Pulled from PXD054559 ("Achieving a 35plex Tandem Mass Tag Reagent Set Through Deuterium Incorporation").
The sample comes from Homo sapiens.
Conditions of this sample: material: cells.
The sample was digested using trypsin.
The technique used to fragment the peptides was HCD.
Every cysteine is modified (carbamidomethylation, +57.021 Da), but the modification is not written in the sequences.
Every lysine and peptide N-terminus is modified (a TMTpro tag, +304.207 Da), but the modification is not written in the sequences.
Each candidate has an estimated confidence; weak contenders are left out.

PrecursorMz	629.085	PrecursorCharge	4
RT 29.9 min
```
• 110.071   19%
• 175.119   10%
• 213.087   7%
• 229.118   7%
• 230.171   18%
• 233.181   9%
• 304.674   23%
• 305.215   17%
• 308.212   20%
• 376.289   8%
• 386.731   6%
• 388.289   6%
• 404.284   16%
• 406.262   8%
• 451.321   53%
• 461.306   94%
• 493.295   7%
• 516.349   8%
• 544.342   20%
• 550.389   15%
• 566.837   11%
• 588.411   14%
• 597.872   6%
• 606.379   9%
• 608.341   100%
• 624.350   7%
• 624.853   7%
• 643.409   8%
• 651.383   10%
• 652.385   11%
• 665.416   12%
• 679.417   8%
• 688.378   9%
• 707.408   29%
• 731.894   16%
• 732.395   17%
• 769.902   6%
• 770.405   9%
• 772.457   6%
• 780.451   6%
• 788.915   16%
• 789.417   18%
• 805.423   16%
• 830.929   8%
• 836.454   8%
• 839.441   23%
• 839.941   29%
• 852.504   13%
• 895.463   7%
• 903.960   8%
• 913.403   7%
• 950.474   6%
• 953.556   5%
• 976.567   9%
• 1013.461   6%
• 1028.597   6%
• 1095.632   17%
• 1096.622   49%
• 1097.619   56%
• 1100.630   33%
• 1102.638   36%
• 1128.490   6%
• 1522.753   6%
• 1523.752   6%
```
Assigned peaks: 229.118 (int VE), 305.215 (intact tag), 376.289 (a1), 404.284 (b1), 451.321 (y1), 461.306 (b2), 544.342 (b3-CH4SO), 550.389 (y2), 566.837 (y7++), 608.341 (b3), 624.350 (y8++), 624.853 (y8++ 13C), 643.409 (b4-CH4SO), 665.416 (y3), 679.417 (a4), 688.378 (y9++), 707.408 (b4), 731.894 (y10++), 732.395 (y10++ 13C), 772.457 (b5-CH4SO), 780.451 (y4), 788.915 (y11++), 789.417 (y11++ 13C), 830.929 (y12-NH3++), 836.454 (b5), 839.441 (y12++), 839.941 (y12++ 13C), 903.960 (y13++), 976.567 (y6)
Sequence: VGM(ox)VETNSQDRPVDDVK
Probability correct: 99%
Modifications: oxidation on M3
Formula: C93[13C]14H179N25[15N]4O37S
Monoisotopic mass: 2512.3088 Da
Matched intensity: 55%
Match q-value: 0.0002
Species: Homo sapiens
Neutral mass: 2512.311 Da